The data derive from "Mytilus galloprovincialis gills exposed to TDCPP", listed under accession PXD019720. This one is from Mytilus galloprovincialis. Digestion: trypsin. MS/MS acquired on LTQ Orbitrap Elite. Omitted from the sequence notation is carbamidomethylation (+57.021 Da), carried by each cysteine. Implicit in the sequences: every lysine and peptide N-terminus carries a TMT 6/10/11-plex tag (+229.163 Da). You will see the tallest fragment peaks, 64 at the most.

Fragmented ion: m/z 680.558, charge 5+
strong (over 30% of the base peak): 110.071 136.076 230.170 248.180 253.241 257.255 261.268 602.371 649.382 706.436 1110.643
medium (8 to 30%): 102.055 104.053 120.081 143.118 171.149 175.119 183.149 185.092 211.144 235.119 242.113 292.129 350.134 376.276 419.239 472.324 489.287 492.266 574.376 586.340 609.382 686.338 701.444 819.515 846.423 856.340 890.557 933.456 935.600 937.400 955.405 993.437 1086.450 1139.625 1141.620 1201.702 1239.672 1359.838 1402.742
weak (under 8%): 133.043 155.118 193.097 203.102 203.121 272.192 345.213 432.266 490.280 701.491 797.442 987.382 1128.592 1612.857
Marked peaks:
175.119	y_1
472.324	y_4
609.382	y_5
706.436	y_6
819.515	y_7
890.557	y_8
1110.643	y_10
1239.672	y_11
1402.742	y_12
432.266	b_2
489.287	b_3
602.371	b_4
701.444	b_5
574.376	a_4
292.129	internal GYA
350.134	internal YEG
419.239	internal ALPH
102.055	imm. E
104.053	imm. M
110.071	imm. H
136.076	imm. Y
230.170	whole tag
Candidate sequences: {"TTGIVMDSGDGVSHTVPIYEGYALPHAILR": "very likely, 90%"}
PTMs: only the fixed ones | Elemental formula: C149[13C]4H241N38[15N]O46S | Calculated monoisotopic mass: 3397.7543 Da | Intensity explained: 46% | Bond coverage: 13 of 29 | Neutral mass: 3397.754 Da | Order taken from the database: T1-T2, M6-I18, G21-Y22, A27-L29